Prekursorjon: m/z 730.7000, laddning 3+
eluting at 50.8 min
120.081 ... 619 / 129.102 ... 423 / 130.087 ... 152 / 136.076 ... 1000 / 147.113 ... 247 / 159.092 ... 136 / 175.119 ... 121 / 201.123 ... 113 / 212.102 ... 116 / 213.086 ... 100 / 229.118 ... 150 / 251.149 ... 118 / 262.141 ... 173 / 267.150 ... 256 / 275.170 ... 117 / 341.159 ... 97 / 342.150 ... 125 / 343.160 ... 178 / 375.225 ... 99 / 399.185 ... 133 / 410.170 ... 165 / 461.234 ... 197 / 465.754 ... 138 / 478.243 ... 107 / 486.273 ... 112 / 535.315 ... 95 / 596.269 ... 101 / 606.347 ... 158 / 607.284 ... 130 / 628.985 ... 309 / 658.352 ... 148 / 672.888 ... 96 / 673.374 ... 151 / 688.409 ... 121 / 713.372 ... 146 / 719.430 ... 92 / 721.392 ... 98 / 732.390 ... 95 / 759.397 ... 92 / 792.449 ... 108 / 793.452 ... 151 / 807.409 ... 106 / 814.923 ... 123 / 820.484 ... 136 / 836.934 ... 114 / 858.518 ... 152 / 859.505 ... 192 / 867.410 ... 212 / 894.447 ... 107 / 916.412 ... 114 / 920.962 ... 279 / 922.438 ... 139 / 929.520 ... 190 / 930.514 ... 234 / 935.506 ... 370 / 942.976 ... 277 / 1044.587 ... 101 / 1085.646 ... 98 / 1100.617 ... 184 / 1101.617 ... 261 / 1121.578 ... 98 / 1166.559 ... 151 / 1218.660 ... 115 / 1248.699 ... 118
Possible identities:
1. AAYPDLENPPLLVTPSQQAK and a calcium ion in place of two protons (+37.947 Da), position not fixed by the fragments: 0.40
Neutral mass: 2189.078 Da
Fragment ions:
- 129.102: y1-H2O+
- 130.087: y1-NH3+
- 136.076: Imm-Y
- 147.113: y1+
- 201.123: y2-NH3+
- 628.985: y17+++
- 658.352: y6+
- 759.397: y7+
- 836.934: y15++
- 894.447: y16++
- 942.976: y17++

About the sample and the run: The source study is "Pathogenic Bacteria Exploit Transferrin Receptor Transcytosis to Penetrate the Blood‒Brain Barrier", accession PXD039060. This one is from Homo sapiens. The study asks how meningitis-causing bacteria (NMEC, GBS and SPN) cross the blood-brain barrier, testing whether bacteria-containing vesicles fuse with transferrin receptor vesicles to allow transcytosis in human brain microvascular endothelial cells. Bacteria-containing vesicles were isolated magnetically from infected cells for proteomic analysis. Bacteria cross-linked to magnetic beads infected HBMECs (4 h); cells lysed by needle, bacteria-containing vesicles isolated magnetically, boiled in SDS buffer, SDS-PAGE; LC-MS/MS on Q Exactive HF, Proteome Discoverer. Conditions of this sample: strain: HBMEC (human brain microvascular endothelial cells). Digestion of the proteins employed trypsin. The mass spectrometer used was Q Exactive HF, with HCD as the fragmentation method.